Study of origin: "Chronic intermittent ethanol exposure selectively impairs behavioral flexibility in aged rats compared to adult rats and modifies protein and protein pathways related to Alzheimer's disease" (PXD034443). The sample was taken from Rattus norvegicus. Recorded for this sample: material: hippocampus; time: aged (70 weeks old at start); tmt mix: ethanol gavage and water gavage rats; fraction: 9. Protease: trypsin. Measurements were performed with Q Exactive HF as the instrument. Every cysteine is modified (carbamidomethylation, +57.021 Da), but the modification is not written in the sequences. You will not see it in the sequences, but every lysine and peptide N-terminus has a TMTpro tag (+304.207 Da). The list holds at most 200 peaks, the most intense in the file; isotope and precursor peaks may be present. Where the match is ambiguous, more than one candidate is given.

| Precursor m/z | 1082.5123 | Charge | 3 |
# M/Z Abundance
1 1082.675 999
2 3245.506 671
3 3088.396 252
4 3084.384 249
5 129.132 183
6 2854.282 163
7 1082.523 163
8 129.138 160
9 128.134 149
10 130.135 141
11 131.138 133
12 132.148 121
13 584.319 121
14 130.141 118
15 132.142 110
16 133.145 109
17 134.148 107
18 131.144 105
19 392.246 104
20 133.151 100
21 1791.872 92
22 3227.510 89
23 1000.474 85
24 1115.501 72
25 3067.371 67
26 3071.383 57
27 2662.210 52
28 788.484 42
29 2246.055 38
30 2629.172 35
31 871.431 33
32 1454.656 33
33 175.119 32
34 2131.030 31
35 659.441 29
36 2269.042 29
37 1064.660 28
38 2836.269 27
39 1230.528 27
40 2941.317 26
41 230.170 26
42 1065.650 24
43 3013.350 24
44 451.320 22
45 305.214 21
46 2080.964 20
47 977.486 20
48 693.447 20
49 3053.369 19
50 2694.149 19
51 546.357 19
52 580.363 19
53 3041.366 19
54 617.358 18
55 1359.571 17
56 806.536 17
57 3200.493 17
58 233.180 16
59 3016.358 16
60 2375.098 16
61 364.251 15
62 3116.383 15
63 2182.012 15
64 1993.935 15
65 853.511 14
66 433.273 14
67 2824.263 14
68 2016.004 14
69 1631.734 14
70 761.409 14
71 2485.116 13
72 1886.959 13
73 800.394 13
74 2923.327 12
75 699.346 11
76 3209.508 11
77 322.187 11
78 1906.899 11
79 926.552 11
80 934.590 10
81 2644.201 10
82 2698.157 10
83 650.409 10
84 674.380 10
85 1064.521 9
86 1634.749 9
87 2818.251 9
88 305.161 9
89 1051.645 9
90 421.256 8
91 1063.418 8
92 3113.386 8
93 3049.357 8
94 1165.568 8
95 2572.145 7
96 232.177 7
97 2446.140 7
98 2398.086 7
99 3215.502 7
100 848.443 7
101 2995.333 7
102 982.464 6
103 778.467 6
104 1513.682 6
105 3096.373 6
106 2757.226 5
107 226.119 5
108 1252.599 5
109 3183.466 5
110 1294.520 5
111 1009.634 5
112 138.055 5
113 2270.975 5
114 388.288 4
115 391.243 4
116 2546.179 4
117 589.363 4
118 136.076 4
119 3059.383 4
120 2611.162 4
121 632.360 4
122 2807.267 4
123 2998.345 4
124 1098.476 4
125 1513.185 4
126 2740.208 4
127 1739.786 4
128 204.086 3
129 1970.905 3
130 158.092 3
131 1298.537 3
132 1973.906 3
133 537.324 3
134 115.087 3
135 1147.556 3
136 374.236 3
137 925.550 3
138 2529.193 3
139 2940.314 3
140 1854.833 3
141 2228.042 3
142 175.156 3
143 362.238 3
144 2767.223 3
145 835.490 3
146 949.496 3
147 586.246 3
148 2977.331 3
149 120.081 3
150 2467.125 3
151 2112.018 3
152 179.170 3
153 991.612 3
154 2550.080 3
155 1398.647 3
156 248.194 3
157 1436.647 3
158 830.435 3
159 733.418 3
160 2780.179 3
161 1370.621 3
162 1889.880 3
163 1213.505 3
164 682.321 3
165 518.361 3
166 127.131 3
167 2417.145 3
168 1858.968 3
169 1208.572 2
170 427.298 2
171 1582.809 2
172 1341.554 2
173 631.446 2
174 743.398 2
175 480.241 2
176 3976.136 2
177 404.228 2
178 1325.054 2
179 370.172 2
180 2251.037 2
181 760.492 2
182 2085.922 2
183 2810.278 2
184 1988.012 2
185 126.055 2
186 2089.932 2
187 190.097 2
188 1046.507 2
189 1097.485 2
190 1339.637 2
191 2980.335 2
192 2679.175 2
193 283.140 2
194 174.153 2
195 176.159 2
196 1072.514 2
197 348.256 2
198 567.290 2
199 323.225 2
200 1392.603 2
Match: SPQGSSESTSSDKEDDEATDYVFR [secure, 99%]
Mass error: +0.3 ppm
Cleavages seen: 23 of 23
Residues whose order the peaks leave open: none
Fragment annotation:
- 120.081: immonium F
- 127.131: reporter ion
- 128.134: reporter ion
- 129.132: reporter ion
- 129.138: reporter ion
- 130.135: reporter ion
- 130.141: reporter ion
- 131.138: reporter ion
- 131.144: reporter ion
- 132.142: reporter ion
- 132.148: reporter ion
- 133.145: reporter ion
- 133.151: reporter ion
- 134.148: reporter ion
- 136.076: immonium Y
- 158.092: y1-NH3
- 175.119: y1
- 226.119: internal PQ
- 283.140: internal PQG
- 305.161: y2-NH3
- 305.214: cleaved tag
- 322.187: y2
- 364.251: a1
- 370.172: internal PQGS
- 392.246: b1
- 404.228: y3-NH3
- 421.256: y3
- 567.290: y4-NH3
- 584.319: y4
- 586.246: internal PQGSSE
- 589.363: a3
- 617.358: b3
- 674.380: b4
- 682.321: y5-NH3
- 699.346: y5
- 733.418: a5
- 743.398: b5-H2O
- 761.409: b5
- 800.394: y6
- 830.435: b6-H2O
- 848.443: b6
- 871.431: y7
- 949.496: a7
- 977.486: b7
- 982.464: y8-H2O
- 1000.474: y8
- 1046.507: b8-H2O
- 1064.521: b8
- 1097.485: y9-H2O
- 1098.476: y9-NH3
- 1115.501: y9
- 1147.556: b9-H2O
- 1165.568: b9
- 1213.505: y10-NH3
- 1230.528: y10
- 1252.599: b10
- 1339.637: b11
- 1341.554: y11-H2O
- 1359.571: y11
- 1436.647: b12-H2O
- 1454.656: b12
- 1791.872: y12
- 1858.968: a13
- 1886.959: b13
- 1889.880: y13-NH3
- 1906.899: y13
- 1988.012: a14
- 1993.935: y14
- 2016.004: b14
- 2080.964: y15
- 2131.030: b15
- 2182.012: y16
- 2228.042: b16-H2O
- 2246.055: b16
- 2251.037: y17-H2O
- 2269.042: y17
- 2375.098: b17
- 2398.086: y18
- 2446.140: b18
- 2467.125: y19-H2O
- 2485.116: y19
- 2529.193: b19-H2O
- 2572.145: y20
- 2611.162: y21-H2O
- 2629.172: y21
- 2644.201: b20-H2O
- 2662.210: b20
- 2740.208: y22-NH3
- 2757.226: y22
- 2807.267: b21-H2O
- 2836.269: y23-H2O
- 2854.282: y23
- 3245.506: precursor